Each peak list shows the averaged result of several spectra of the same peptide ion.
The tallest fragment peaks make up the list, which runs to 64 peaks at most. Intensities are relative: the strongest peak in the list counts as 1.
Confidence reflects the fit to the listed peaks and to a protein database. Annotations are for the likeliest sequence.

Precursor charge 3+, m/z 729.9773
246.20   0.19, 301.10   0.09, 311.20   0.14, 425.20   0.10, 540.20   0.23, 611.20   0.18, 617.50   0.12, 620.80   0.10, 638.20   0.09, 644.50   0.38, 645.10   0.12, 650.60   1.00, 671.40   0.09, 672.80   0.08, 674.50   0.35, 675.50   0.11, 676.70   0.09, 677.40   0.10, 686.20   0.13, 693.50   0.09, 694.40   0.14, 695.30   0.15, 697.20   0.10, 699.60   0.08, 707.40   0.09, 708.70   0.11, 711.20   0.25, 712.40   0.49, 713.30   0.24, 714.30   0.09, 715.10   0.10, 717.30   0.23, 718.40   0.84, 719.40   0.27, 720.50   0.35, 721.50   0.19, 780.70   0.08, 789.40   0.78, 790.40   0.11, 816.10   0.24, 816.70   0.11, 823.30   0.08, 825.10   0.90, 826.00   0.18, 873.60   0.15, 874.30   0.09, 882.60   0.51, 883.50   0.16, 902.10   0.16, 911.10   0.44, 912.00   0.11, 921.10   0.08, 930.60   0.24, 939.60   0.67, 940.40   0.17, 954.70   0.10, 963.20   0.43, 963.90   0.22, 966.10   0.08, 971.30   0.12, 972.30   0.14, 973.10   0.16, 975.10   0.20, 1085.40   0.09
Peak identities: 246.20 y2 +AR; 686.20 y6; 617.50 y11^2+; 674.50 y12^2+ +N; 789.40 y14^2+ +TE; 825.10 y15^2+ +A; 882.60 y16^2+ +D; 911.10 y17^2+ +G; 939.60 y18^2+ +G; 975.10 y19^2+ +A; 650.60 y19^3+; 311.20 b3 +E[-18.0106]QA; 425.20 b5 +GG; 540.20 b6 +D; 611.20 b7 +A; 712.40 b8 +T; 972.30 b19^2+; 695.30 b8-NH3; 823.30 b9-H2O; 713.30 b8 isotope
Proposed peptide: E[-18.0106]QAGGDATENFEDVGHSTDAR - 0.99
PTMs: cyclisation to pyroglutamate on E1
Formula: C88H130N28O38
Theoretical neutral mass: 2186.9101 Da
Share of listed intensity explained: 49%
Cleavages seen: 11 of 20
Protein: Cytochrome b5 (Cyb5a, P00173)
Position in protein: 53-73
Order not shown by the fragments: E1-Q2, F11-G15, H16-D19, A20-R21

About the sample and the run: The sample was prepared from Rattus norvegicus. Precursor fragmentation: CID. Fragment tolerance: 0.5 m/z.